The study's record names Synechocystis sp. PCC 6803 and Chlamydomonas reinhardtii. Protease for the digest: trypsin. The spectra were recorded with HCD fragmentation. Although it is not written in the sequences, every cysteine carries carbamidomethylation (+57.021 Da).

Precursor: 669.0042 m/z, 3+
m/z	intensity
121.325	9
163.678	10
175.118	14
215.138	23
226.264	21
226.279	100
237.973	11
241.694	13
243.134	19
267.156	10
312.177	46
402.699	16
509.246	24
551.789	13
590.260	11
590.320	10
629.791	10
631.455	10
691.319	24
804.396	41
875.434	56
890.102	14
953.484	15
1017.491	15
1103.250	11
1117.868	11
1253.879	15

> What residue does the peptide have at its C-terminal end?
Arginine, R.

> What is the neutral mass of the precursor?
M = (m/z − 1.00728) × 3 = 2003.991 Da.

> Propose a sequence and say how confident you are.
IEIRPM(ox)M(ox)NIALTYDHR
Confidence in the match: confident, 99%

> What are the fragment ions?
175.118 y1; 215.138 a2; 243.134 b2; 312.177 y2; 402.699 y6++; 509.246 b8++; 551.789 y9++; 590.260 y4; 691.319 y5; 804.396 y6; 875.434 y7; 953.484 b8-CH4SO; 1017.491 b8